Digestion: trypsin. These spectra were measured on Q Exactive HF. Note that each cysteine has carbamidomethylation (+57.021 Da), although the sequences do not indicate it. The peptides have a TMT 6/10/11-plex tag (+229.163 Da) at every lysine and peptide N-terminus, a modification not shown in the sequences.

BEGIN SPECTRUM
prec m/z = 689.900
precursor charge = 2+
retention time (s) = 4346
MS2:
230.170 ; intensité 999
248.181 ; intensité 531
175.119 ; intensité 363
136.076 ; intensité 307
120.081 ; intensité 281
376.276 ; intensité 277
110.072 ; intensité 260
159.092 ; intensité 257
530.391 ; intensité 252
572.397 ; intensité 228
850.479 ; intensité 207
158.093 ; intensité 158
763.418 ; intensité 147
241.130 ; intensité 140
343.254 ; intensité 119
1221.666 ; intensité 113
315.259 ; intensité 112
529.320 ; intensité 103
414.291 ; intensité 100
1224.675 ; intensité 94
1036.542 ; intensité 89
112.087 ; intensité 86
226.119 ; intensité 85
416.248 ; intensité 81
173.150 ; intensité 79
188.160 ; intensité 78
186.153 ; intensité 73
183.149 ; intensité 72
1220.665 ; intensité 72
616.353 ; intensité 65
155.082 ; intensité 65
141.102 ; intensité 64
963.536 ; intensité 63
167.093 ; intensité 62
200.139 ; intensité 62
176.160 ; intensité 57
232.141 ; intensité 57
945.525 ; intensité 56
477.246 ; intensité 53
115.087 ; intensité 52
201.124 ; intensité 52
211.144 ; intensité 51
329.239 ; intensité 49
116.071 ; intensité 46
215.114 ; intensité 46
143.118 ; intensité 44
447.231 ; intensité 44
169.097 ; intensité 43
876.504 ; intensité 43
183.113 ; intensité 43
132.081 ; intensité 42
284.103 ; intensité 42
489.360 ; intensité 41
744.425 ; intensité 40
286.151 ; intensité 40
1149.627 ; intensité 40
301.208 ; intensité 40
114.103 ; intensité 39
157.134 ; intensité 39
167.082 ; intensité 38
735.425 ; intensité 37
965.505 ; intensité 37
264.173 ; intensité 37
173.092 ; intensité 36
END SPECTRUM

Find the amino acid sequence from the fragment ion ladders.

The neutral mass calculated from the precursor m/z 689.900 and charge 2+ is 1377.785 Da.

In the y series, reading runs from the C-terminus and begins at water plus a proton (19.018):
y1 175.119: +156.101 = R
y2 232.141: +57.022 = G
y(n) 850.479: +618.338 = an unread stretch
y(n) 965.505: +115.026 = D
y(n) 1036.542: +71.037 = A
Mass difference, last y ion to MH+: 342.25 = L/I with the terminal +229.16

b fragments, read from the N-terminus, starting with one proton (1.007):
b1 343.254: +342.247 = L/I with the terminal +229.16
b2 414.291: +71.037 = A
b3 529.320: +115.029 = D
b4 616.353: +87.033 = S
b5 763.418: +147.065 = F
b6 876.504: +113.086 = L/I
b7 963.536: +87.032 = S

b 963.536 plus y 232.141 differs from the neutral mass plus two protons by 184.12 = maybe A + L/I; order not shown

Partial sequence: LADSFLS[184.12]GR. L = Leu or Ile.

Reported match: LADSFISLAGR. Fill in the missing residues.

LA accounts for the 184.12 gap (calc. 184.121).
Whole peptide: calculated 1377.782 Da, measured 1377.785.

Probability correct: 0.99
Annotated peaks: 112.09 (immonium R-NH3) | 120.08 (immonium F) | 158.09 (y1-NH3) | 175.12 (y1) | 215.11 (y2-NH3) | 230.17 (whole tag) | 232.14 (y2) | 286.15 (y3-NH3) | 315.26 (a1) | 343.25 (b1) | 414.29 (b2) | 529.32 (b3) | 616.35 (b4) | 735.43 (a5) | 763.42 (b5) | 850.48 (y8) | 876.50 (b6) | 945.53 (b7-H2O) | 963.54 (b7) | 965.51 (y9) | 1036.54 (y10)